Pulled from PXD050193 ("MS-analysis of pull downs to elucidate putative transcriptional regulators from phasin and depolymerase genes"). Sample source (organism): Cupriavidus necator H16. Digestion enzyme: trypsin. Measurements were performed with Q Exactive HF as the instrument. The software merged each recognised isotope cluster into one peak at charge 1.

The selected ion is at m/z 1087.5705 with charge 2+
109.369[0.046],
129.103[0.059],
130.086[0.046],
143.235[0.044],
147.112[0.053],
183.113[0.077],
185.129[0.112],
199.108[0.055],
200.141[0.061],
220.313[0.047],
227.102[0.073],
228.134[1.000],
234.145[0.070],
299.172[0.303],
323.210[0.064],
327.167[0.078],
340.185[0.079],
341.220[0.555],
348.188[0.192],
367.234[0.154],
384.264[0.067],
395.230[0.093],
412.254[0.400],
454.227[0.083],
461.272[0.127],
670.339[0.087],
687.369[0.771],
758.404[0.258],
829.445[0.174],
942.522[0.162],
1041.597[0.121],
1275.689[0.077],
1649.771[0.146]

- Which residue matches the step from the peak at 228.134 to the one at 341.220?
  Gap 113.086: leucine or isoleucine (L/I), residue mass 113.084.

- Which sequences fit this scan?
  INLAISDGDAYVLAAPELNSK
How sure: confident, 99%

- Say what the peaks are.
  147.112: y1
234.145: y2
348.188: y3
461.272: y4
687.369: y6
758.404: y7
829.445: y8
942.522: y9
1041.597: y10
1275.689: y12
228.134: b2
341.220: b3
412.254: b4
129.103: y1-18
130.086: y1-17
670.339: y6-17
323.210: b3-18
395.230: b4-17
200.141: a2
384.264: a4
185.129: int(LA)
199.108: int(PE-28)
227.102: int(PE)
299.172: int(NLA)
340.185: int(PEL)
454.227: int(PELN)